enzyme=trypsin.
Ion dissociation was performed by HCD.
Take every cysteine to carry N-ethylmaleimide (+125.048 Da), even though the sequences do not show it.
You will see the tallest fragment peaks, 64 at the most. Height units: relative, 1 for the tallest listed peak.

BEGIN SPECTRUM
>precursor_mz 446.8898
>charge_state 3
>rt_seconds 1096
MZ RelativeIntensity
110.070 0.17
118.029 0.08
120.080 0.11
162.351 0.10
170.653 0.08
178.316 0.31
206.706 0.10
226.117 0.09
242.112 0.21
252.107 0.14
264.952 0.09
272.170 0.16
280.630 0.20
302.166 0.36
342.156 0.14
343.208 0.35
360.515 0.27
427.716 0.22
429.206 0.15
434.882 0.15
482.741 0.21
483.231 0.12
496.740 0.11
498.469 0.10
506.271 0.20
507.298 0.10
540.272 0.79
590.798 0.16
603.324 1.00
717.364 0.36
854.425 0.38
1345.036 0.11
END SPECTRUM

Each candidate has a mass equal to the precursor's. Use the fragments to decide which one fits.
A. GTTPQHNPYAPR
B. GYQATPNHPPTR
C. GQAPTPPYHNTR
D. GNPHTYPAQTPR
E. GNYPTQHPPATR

(A)

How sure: 99%
Fragment ions: 110.070 -> imm. H | 226.117 -> internal PQ | 242.112 -> b3-18 | 252.107 -> internal HN | 272.170 -> y2 | 302.166 -> y5^2+ | 343.208 -> y3 | 360.515 -> y9^3+ | 427.716 -> y7^2+ | 483.231 -> y8-17^2+ | 506.271 -> y4 | 540.272 -> y9^2+ | 590.798 -> y10^2+ | 603.324 -> y5 | 717.364 -> y6 | 854.425 -> y7